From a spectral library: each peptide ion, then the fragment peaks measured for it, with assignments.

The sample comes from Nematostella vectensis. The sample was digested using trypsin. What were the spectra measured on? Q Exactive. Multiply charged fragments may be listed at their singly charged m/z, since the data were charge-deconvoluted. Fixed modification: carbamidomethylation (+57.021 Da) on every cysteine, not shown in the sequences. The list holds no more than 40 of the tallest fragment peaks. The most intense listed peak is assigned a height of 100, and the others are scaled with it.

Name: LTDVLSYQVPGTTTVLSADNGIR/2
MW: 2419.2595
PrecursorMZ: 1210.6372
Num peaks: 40
316.150 2 internal TDV
330.166 4 b3
401.239 3 a4
429.235 6 b4
459.268 7 y4
478.230 2 internal SYQV
498.252 2
542.317 3 b5
562.251 2
574.292 3 y5
591.312 3
611.338 2 b6-H2O
661.318 3
732.363 4 y7
774.401 2 b7-H2O
792.409 2 b7
845.448 5 y8
902.461 3 b8-H2O
906.458 3
920.472 4 b8
943.539 6
1001.528 4 b9-H2O
1019.539 5 b9
1045.564 2 y10
1146.611 3 y11
1178.572 2
1291.653 3
1304.679 3 y13
1383.715 4 y14-H2O
1390.723 2
1401.732 100 y14
1497.811 6
1500.802 14 y15
1515.828 8
1611.844 3 y16-NH3
1628.857 8 y16
1791.926 5 y17
1878.964 6 y18
1880.943 2
2116.134 5
Posterior probability: 99%

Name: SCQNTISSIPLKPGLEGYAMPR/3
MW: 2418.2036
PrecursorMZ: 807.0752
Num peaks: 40
173.129 5 internal IS-CO
183.149 6 internal IP-CO
201.124 5 internal IS
211.144 8 internal IP
213.033 5
242.186 3 internal LK
243.109 4 internal QN
248.070 12 b2
251.151 3
270.145 3
272.172 3 y2
339.239 21 internal PLK
348.192 7
376.129 4 b3
573.210 4 b5-H2O
591.219 4 b5
686.284 5
694.332 8 y6
778.334 3
779.339 7
894.369 3
936.464 3 y8
954.982 4
965.533 4 y18 2+
993.468 7
1073.574 5
1090.534 100 y10
1151.507 10
1218.628 23 y11
1428.765 89 y13
1541.850 6 y14
1628.879 8 y15
1715.915 41 y16
1828.998 22 y17
1931.040 8
2044.093 20 y19
2154.136 4 y20-H2O
2155.124 10 y20-NH3
2172.144 15 y20
2419.124 6
Posterior probability: 99%